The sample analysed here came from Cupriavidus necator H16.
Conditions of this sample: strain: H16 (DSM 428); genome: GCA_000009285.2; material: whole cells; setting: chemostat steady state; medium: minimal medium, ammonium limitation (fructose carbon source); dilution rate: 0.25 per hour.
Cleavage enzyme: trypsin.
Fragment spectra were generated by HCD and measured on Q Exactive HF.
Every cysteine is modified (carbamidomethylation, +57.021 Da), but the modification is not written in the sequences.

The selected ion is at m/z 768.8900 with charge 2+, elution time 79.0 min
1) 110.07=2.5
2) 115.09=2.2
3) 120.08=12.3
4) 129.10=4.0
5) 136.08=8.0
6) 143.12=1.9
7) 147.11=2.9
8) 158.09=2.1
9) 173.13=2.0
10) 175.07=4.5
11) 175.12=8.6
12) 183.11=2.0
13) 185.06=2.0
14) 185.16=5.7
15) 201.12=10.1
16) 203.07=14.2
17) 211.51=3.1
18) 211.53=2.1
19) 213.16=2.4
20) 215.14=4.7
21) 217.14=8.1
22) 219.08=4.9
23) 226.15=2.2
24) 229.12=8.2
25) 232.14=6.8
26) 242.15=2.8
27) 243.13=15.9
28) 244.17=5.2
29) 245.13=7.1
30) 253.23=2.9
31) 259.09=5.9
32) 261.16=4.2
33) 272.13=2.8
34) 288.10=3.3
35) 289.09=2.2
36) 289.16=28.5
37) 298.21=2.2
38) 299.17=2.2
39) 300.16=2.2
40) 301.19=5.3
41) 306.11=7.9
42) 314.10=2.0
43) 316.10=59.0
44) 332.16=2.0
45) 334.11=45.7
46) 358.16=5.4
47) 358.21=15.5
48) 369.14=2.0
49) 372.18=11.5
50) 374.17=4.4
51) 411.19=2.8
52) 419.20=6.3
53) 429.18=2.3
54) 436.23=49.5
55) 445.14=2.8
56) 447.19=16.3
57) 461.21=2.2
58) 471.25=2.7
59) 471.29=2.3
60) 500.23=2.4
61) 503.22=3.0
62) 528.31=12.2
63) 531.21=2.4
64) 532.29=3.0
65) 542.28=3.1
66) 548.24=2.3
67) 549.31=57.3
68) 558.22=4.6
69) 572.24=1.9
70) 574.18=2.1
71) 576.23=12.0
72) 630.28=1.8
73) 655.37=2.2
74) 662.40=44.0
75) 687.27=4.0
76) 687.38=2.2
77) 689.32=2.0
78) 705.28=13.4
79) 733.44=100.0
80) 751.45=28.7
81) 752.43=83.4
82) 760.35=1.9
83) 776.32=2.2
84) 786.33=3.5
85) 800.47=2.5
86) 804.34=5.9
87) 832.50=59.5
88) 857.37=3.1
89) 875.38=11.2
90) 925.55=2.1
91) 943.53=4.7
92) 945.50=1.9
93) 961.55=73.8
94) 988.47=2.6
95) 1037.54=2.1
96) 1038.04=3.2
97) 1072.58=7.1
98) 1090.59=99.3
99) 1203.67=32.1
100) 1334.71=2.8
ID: DSMLEEVAILFGGR
ID confidence: 0.99
Molecular formula: C67H109N17O22S | Monoisotopic mass: 1535.7654 Da | Intensity explained: 78% | Bond coverage: 12 of 13 | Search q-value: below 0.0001 | Protein match: ATP-dependent zinc metalloprotease FtsH (ftsH, Q0K8Y5) | Location: 462-475 | Measured neutral mass: 1535.765 Da | Order not fixed by the main ion series: D1-S2
Interpreted peaks: 175.12 is y1 | 232.14 is y2 | 289.16 is y3 | 436.23 is y4 | 549.31 is y5 | 662.40 is y6 | 733.44 is y7 | 832.50 is y8 | 961.55 is y9 | 1090.59 is y10 | 1203.67 is y11 | 1334.71 is y12 | 203.07 is b2 | 334.11 is b3 | 447.19 is b4 | 576.23 is b5 | 705.28 is b6 | 804.34 is b7 | 875.38 is b8 | 988.47 is b9 | 158.09 is y1-NH3 | 272.13 is y3-NH3 | 419.20 is y4-NH3 | 532.29 is y5-NH3 | 943.53 is y9-H2O | 1072.58 is y10-H2O | 185.06 is b2-H2O | 316.10 is b3-H2O | 429.18 is b4-H2O | 558.22 is b5-H2O | 687.27 is b6-H2O | 786.33 is b7-H2O | 857.37 is b8-H2O | 175.07 is a2 | 306.11 is a3 | 548.24 is a5 | 201.12 is int. EV-CO | 215.14 is int. LE-CO | 217.14 is int. ML-CO | 219.08 is int. SM | 229.12 is int. EV | 243.13 is int. LE | 245.13 is int. ML | 259.09 is int. EE | 298.21 is int. AIL | 300.16 is int. EVA | 332.16 is int. SML | 358.16 is int. EEV | 372.18 is int. LEE | 374.17 is int. MLE | 461.21 is int. SMLE | 471.25 is int. LEEV | 503.22 is int. MLEE | 120.08 is immonium F